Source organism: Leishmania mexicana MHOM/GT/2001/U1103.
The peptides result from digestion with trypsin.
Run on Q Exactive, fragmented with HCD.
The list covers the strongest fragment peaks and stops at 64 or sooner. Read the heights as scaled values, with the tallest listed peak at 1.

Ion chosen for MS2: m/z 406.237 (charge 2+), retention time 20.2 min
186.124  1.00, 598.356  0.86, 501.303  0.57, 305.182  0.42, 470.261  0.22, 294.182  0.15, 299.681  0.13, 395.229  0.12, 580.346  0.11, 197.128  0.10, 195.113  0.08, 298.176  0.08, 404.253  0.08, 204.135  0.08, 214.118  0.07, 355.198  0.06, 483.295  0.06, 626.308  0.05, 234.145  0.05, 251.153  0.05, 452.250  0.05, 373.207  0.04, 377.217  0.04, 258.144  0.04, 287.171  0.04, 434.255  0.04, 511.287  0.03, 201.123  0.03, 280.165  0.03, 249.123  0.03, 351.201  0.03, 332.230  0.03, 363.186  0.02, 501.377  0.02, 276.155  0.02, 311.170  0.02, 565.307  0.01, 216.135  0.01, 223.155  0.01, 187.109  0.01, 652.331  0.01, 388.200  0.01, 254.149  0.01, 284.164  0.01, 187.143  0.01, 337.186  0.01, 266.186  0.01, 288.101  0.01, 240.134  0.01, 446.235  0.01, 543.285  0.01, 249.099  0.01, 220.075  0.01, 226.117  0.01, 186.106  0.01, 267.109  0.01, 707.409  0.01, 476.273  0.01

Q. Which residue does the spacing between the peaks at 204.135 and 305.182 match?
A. Here the gap is 101.047, a match for threonine (T) with its residue mass of 101.048.

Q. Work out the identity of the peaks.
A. 186.124 (a2), 187.109 (y2-NH3), 195.113 (PP internal), 197.128 (VP internal), 201.123 (VT internal), 204.135 (y2), 214.118 (b2), 240.134 (VTG-H2O internal), 251.153 (y5^2), 258.144 (VTG internal), 280.165 (PVT-H2O internal), 287.171 (y3-H2O), 294.182 (VPP internal), 298.176 (PVT internal), 299.681 (y6^2), 305.182 (y3), 311.170 (b3), 355.198 (PVTG internal), 395.229 (PPVT internal), 404.253 (y4), 452.250 (PPVTG internal), 483.295 (y5-H2O), 501.303 (y5), 580.346 (y6-H2O), 598.356 (y6)

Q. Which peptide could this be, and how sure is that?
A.
1. NVPPVTGK (confidence 99%)

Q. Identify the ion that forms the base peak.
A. You are looking at a2 at m/z 186.124, which corresponds to the first 2 residues (NV), charge 1+, minus CO.

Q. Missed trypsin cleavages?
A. The peptide contains none.

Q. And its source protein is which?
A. Flagellum targeting protein kharon1 (LMXM_36_5850, E9AU20), residues 213 to 220.

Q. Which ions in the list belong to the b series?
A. b2 and b3.